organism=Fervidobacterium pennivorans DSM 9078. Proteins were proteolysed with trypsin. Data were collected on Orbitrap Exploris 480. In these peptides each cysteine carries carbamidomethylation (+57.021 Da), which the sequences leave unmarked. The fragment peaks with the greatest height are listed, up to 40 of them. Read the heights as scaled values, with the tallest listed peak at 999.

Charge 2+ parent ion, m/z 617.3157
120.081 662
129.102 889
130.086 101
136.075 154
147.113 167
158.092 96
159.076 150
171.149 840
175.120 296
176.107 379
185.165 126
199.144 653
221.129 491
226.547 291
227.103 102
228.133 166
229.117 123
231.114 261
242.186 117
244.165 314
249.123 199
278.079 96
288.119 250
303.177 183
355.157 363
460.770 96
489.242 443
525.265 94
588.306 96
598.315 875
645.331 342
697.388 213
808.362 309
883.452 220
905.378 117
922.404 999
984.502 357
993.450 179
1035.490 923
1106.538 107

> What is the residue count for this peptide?
Its length is 12 residues.

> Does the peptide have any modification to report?
Yes (dioxidation on M5).

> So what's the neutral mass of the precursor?
Computed: 1232.617 Da. Method: (m/z − 1.00728) × 2.

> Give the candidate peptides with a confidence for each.
VVINM[Dioxidation]GVGEGAR 90%

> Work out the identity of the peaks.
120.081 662 unassigned
129.102 889 unassigned
130.086 101 unassigned
136.075 154 unassigned
147.113 167 unassigned
158.092 96 y1-NH3
159.076 150 unassigned
171.149 840 a2
175.120 296 y1
176.107 379 unassigned
185.165 126 unassigned
199.144 653 b2
221.129 491 unassigned
226.547 291 unassigned
227.103 102 unassigned
228.133 166 internal IN
229.117 123 unassigned
231.114 261 unassigned
242.186 117 unassigned
244.165 314 unassigned
249.123 199 unassigned
278.079 96 internal NM[Dioxidation]
288.119 250 unassigned
303.177 183 y3
355.157 363 unassigned
460.770 96 unassigned
489.242 443 y5
525.265 94 unassigned
588.306 96 y6
598.315 875 unassigned
645.331 342 y7
697.388 213 unassigned
808.362 309 y8
883.452 220 unassigned
905.378 117 y9-NH3
922.404 999 y9
984.502 357 unassigned
993.450 179 unassigned
1035.490 923 y10
1106.538 107 unassigned

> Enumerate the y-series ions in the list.
y1, y3, y5, y6, y7, y8, y9 and y10.

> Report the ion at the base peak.
Ion y9 is the peak at m/z 922.404: the last 9 residues (NMGVGEGAR), charge 1+.